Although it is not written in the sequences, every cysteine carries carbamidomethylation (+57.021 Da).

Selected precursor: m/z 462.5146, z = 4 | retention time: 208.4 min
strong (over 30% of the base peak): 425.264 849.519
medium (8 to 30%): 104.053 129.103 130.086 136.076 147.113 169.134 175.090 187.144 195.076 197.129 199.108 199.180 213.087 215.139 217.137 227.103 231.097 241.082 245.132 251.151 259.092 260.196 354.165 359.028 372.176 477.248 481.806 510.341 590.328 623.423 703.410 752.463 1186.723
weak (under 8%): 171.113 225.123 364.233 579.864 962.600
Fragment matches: y1 at 147.113, y2 at 260.196, y3^2 at 187.144, y4 at 510.341, y5 at 623.423, y6 at 752.463, y7 at 849.519, y7^2 at 425.264, y8 at 962.600, y8^2 at 481.806, b2 at 259.092, b3 at 372.176, y1-18 at 129.103, y1-17 at 130.086, y10-18^2 at 579.864, b2-18 at 241.082, b3-18 at 354.165, a2 at 231.097, PT-28 internal at 171.113, TL-18 internal at 197.129, PT internal at 199.108, TL internal at 215.139, LM-28 internal at 217.137, PE internal at 227.103, LM internal at 245.132, LH internal at 251.151, LHL internal at 364.233, PELH internal at 477.248, PELHL internal at 590.328, PELHLL internal at 703.410, Imm-M at 104.053
Assignment: EELMAPTLLPELHLLK
Est. probability: 0.99
Modified residues: none
Calculated monoisotopic mass: 1846.0274 Da
Error: +1.0 ppm
Matched intensity: 81%
Backbone bonds with an ion: 10 of 15
Species: Homo sapiens
Residues the ladder does not order: M4-L8

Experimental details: The sample was prepared from Homo sapiens. The sample: material: colorectal tissue, microdissected cells (FFPE); clinical group: adenoma. Digestion: trypsin. Fragmentation technique: HCD.